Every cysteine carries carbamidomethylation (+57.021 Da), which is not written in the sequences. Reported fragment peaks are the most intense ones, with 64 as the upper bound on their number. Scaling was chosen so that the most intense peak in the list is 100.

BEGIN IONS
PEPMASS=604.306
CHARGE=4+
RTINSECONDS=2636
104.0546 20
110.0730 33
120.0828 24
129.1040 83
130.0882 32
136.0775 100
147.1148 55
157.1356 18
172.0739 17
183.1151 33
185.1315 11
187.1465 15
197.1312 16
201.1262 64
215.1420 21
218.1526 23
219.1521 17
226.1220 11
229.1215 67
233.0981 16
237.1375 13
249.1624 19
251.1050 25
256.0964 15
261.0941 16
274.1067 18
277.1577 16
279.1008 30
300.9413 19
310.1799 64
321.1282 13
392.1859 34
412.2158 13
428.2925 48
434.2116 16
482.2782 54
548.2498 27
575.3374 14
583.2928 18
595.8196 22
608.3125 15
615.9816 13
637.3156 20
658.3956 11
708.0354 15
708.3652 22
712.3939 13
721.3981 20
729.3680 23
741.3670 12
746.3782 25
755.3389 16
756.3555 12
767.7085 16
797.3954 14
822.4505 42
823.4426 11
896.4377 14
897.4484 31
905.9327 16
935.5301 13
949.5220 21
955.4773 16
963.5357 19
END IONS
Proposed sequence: IDYIVHQMAM(+15.99)AGLDQHM(+15.99)PLAK
Estimated confidence: uncertain, 60%
Also possible: IDYIVHQM(+15.99)AMAGLDQHM(+15.99)PLAK [uncertain, 40%]
From protein: Aldehyde-alcohol dehydrogenase (adhE, A0AAW9JXB7) | Location: 44-64 | Species: Carnobacterium maltaromaticum | Neutral mass: 2413.195 Da
Assignments (best match): 104.0546 [imm(M)] | 110.0730 [imm(H)] | 129.1040 [y1-H2O] | 130.0882 [y1-NH3] | 136.0775 [imm(Y)] | 147.1148 [y1] | 201.1262 [a2] | 218.1526 [y2] | 229.1215 [b2] | 392.1859 [b3] | 412.2158 [y7-NH3++] | 428.2925 [y4] | 637.3156 [y17+++] | 712.3939 [y6] | 729.3680 [y19+++] | 767.7085 [y20+++] | 905.9327 [y16++] | 955.4773 [y8]

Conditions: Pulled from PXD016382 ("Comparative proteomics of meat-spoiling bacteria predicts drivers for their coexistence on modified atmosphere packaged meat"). Experimental condition: material: bacterial cells; medium: meat simulation medium; time: exponential growth phase. The peptides come from proteins digested with trypsin. Peptides were fragmented with HCD and the spectra were recorded on Q Exactive HF-X.